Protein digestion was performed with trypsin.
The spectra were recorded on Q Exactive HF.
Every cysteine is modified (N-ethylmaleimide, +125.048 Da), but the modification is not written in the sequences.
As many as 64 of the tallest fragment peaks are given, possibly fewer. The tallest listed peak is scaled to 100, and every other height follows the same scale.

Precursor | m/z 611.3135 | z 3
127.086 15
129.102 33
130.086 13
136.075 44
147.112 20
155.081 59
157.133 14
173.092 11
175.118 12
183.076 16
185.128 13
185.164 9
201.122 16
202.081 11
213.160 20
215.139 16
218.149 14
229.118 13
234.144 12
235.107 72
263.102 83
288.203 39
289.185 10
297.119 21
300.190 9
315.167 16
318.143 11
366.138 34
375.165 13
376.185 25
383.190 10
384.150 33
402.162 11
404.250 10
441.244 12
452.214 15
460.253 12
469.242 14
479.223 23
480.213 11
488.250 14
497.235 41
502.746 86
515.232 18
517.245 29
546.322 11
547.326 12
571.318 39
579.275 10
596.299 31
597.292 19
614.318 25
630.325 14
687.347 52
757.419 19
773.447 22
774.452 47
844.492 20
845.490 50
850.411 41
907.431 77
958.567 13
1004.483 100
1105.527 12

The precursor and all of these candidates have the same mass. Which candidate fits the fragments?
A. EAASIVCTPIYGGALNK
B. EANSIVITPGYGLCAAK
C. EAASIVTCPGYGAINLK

The answer is B, EANSIVITPGYGLCAAK.

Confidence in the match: confident
Ions assigned:
- PG-CO internal, 127.086
- y1-H2O+, 129.102
- y1-NH3+, 130.086
- imm Y, 136.075
- y1+, 147.112
- PG internal, 155.081
- a2+, 173.092
- b2-H2O+, 183.076
- IV-CO internal, 185.164
- y2-NH3+, 201.122
- NS internal, 202.081
- IV internal, 213.160
- IT internal, 215.139
- y2+, 218.149
- y3+, 289.185
- b3-H2O+, 297.119
- SIV internal, 300.190
- NSI internal, 315.167
- PGY internal, 318.143
- PGYG internal, 375.165
- b4-H2O+, 384.150
- b4+, 402.162
- PGYGL internal, 488.250
- b5-H2O+, 497.235
- y9++, 502.746
- y4+, 517.245
- b6-H2O+, 596.299
- b6-NH3+, 597.292
- b6+, 614.318
- y5+, 630.325
- y6+, 687.347
- y7+, 850.411
- y8+, 907.431
- y9+, 1004.483
- y10+, 1105.527
Apparently also in the isolation window: DFLAGGIAAAVSK/2 at m/z 610.34, with y2+ 234.144, b2+ 263.102, b3+ 376.185, y4+ 404.250, y6+ 546.322, y9+ 773.447